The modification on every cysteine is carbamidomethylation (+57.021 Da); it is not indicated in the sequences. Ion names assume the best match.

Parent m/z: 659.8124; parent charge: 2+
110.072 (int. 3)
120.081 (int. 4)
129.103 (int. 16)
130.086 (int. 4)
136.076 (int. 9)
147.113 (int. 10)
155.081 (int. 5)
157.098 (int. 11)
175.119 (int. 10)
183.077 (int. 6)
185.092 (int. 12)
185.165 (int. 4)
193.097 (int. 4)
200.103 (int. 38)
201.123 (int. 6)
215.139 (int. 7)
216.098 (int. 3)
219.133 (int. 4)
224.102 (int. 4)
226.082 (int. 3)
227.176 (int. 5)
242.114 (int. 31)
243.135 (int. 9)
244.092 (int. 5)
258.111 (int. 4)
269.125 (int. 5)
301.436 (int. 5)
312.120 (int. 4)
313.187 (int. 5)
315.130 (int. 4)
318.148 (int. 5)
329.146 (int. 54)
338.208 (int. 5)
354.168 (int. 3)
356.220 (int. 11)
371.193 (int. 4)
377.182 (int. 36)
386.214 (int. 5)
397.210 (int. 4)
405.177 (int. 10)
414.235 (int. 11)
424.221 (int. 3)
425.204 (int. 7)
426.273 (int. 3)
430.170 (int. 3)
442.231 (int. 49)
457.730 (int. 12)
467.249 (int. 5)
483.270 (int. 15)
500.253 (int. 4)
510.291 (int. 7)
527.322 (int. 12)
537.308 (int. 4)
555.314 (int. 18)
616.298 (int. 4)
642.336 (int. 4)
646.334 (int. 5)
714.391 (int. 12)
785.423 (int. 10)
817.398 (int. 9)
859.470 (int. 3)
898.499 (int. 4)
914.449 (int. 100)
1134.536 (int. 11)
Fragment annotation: y1 175.12; y3 386.21; y4 483.27; y5 646.33; y7 817.40; y8 914.45; y8 2+ 457.73; y10 1134.54; y11 2+ 616.30; b2 185.09; b3 242.11; b4 405.18; b3-H2O 224.10; a2 157.10; a4 377.18; PGN internal 269.13; PGY internal 318.15; imm(Y) 136.08
Sequence: SPGYPGNYPPNR (99%)
Modified residues: none | Elemental formula: C59H83N17O18 | Monoisotopic mass: 1317.6102 Da | Explained intensity: 43% | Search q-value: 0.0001 | From protein: Cubilin (cubn, A0A8M9PME6) | Protein positions: 606-617 | Taxon: Danio rerio | Precursor neutral mass: 1317.610 Da | Residues the ladder does not order: G6-N7, P10-N11

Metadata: The specimen is from Danio rerio. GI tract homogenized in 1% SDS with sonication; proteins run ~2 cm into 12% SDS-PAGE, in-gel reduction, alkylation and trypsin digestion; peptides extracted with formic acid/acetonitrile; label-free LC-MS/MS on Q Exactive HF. Conditions of this sample: material: gastrointestinal tract. The enzyme used for digestion was trypsin. MS/MS on Q Exactive HF, fragmentation by HCD.